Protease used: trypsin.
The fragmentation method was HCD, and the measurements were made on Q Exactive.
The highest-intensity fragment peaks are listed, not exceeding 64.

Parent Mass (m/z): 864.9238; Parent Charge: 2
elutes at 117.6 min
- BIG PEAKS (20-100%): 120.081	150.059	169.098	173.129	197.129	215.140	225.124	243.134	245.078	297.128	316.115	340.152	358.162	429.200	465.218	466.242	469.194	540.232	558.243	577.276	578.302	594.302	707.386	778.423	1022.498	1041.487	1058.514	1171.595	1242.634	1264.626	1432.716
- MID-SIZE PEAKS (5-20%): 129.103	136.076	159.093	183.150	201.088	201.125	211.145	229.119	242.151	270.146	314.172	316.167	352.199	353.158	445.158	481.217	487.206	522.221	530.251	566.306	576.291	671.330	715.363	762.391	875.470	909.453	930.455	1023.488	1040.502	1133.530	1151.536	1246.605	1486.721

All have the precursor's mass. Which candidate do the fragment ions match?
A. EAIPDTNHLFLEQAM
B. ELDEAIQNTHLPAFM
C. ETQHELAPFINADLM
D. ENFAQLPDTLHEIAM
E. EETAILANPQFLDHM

Chosen: B (ELDEAIQNTHLPAFM). Per candidate, the matched b and y ions number 3 for A, 17 for B, 1 for C, 2 for D and 1 for E.

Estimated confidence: 99%
Interpreted peaks: 150.059: y1 +M, 297.128: y2 +F, 465.218: y4 +PA, 578.302: y5 +L, 715.363: y6 +H, 930.455: y8 +NT, 1058.514: y9 +Q, 1171.595: y10 +I, 1242.634: y11 +A, 243.134: b2 +EL, 358.162: b3 +D, 487.206: b4 +E, 558.243: b5 +A, 671.330: b6 +I, 1151.536: b10, 1264.626: b11 +L, 1432.716: b13 +PA, 1040.502: y9-H2O, 1041.487: y9-NH3, 225.124: b2-H2O, 340.152: b3-H2O, 469.194: b4-H2O, 540.232: b5-H2O, 1133.530: b10-H2O, 1246.605: b11-H2O, 215.140: a2, 530.251: a5, 169.098: internal PA, 183.150: internal LP-CO, 201.088: internal EA, 201.125: internal LD-CO, 211.145: internal LP, 229.119: internal LD, 242.151: internal IQ, 245.078: internal DE, 314.172: internal EAI, 316.115: internal DEA, 316.167: internal PAF, 352.199: internal THL, 353.158: internal NTH, 429.200: internal LDEA, 466.242: internal NTHL, 481.217: internal QNTH, 120.081: F immonium